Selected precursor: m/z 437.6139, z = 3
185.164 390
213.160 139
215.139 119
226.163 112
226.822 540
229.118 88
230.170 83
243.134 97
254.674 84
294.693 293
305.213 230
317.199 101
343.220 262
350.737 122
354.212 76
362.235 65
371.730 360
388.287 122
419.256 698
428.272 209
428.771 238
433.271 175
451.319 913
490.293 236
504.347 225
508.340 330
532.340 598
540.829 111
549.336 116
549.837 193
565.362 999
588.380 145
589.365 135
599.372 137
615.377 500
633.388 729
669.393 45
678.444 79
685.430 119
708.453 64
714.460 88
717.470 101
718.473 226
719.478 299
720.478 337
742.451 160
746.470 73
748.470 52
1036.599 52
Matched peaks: {"y1 +K[+304.2071]": 451.319, "y1 2+": 226.163, "y2 +G": 508.340, "y2 2+": 254.674, "y3 +G": 565.362, "y4 +L": 678.444, "b1 +[+304.2071]-G": 362.235, "b2 +G": 419.256, "b3 +I": 532.340, "b4 +T": 633.388, "b5 +L": 746.470, "b4-H2O": 615.377, "a3": 504.347, "a5": 718.473, "internal IT": 215.139, "whole tag": 305.213}
Candidate sequences:
1. [+304.2071]-GGITLGGK[+304.2071] - 99%
Elemental formula: C46[13C]14H105N11[15N]4O16
Calculated mass: 1309.8215 Da
Mass error: -1.2 ppm
Matched intensity: 51%
Cleavages seen: 7 of 7
Precursor neutral mass: 1309.820 Da

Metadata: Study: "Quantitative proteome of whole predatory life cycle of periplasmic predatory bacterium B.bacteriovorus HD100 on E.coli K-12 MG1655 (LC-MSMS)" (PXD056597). The sample was taken from Bdellovibrio bacteriovorus HD100. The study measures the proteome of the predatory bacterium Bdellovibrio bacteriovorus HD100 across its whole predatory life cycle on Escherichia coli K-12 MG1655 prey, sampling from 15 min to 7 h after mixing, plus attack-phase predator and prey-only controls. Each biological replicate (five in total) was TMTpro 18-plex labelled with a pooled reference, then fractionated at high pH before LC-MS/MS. Sample details: strain: HD100 and K-12 MG1655; material: cell pellet; genotype: wild type; medium: Ca/HEPES buffer. The proteins had been digested by trypsin. For these measurements the instrument was Orbitrap Fusion Lumos.